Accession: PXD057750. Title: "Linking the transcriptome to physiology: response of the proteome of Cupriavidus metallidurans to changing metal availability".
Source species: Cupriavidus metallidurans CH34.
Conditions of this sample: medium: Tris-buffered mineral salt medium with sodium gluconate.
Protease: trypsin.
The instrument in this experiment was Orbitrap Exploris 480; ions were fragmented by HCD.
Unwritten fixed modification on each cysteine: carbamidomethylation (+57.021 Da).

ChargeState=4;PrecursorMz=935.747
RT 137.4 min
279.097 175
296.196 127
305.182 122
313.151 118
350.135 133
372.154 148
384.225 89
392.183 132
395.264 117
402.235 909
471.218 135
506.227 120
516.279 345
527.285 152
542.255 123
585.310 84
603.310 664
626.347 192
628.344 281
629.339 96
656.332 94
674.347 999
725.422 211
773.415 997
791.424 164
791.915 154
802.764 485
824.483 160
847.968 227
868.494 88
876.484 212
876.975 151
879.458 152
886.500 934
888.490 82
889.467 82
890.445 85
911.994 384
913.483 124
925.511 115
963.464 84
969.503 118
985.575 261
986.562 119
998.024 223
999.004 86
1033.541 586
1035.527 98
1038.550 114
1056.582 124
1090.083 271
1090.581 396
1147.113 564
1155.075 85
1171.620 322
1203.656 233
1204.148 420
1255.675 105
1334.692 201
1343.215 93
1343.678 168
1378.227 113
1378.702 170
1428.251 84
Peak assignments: 674.347 (y7), 773.415 (y8), 886.500 (y9), 402.235 (y4), 603.310 (y6), 1033.541 (b22²⁺), 1147.113 (b24²⁺), 802.764 (b25³⁺), 1204.148 (b25²⁺+i), 1090.581 (b23²⁺+i), 911.994 (b19²⁺), 516.279 (y5), 1171.620 (y12), 628.344 (b12²⁺), 1090.083 (b23²⁺), 985.575 (y10), 1203.656 (b25²⁺), 847.968 (b17²⁺), 998.024 (b21²⁺), 876.484 (b18²⁺), 725.422 (b7), 1334.692 (y13), 626.347 (b6), 279.097 (int(YD)), 791.424 (b16²⁺), 824.483 (b8), 527.285 (b5), 350.135 (int(YDA)), 392.183 (int(LYD)), 296.196 (int(PVV)), 305.182 (y3), 506.227 (int(NLYD)), 313.151 (b3-H2O), 969.503 (b20²⁺), 395.264 (int(PVVV)), 1378.227 (b28²⁺), 1255.675 (b12), 656.332 (y7-H2O), 384.225 (y4-H2O), 868.494 (y9-H2O), 585.310 (y6-H2O)
Shortlist: {"SDKPVVVVGSMRPGTALGADGALNLYDAVLVASNPASK": "very strong"}
Mods: none
Theoretical neutral mass: 3738.9615 Da
Explained intensity: 82%
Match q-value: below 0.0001
Observed mass: 3738.959 Da